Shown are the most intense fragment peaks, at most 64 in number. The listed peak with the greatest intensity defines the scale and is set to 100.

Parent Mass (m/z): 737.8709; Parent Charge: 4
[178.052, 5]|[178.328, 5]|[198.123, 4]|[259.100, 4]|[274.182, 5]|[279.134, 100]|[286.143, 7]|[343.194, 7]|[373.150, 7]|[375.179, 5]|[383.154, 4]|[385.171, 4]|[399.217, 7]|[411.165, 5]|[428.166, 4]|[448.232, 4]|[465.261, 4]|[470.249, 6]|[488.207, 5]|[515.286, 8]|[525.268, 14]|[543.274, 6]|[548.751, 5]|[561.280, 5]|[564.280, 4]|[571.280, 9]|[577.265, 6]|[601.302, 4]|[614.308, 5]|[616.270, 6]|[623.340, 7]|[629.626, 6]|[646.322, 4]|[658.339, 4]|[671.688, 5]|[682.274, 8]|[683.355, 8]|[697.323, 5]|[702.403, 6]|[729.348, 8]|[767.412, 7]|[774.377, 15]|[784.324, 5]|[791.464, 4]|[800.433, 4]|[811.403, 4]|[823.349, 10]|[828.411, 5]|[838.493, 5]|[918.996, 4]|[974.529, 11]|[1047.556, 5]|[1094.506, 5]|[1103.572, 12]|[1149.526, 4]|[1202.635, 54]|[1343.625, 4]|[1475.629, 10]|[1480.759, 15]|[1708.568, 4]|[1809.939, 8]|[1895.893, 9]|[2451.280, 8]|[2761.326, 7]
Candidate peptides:
1) LGAGDSIEVPLSSTFTEPGDHQLSVHVR: toss-up
Identified fragments:
274.182  y2+
838.493  y7+
811.403  y14++
1103.572  y20++
614.308  b7+
729.348  y13-NH3++
2761.326  y26-NH3+

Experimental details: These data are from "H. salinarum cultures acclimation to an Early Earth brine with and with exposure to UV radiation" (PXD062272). Derived from Halobacterium salinarum NRC-1. Recorded for this sample: strain: NRC-1; material: cell envelope extract; extract: cell envelope proteins, tryptic digest. For digestion, trypsin was used. The spectra were recorded on maXis.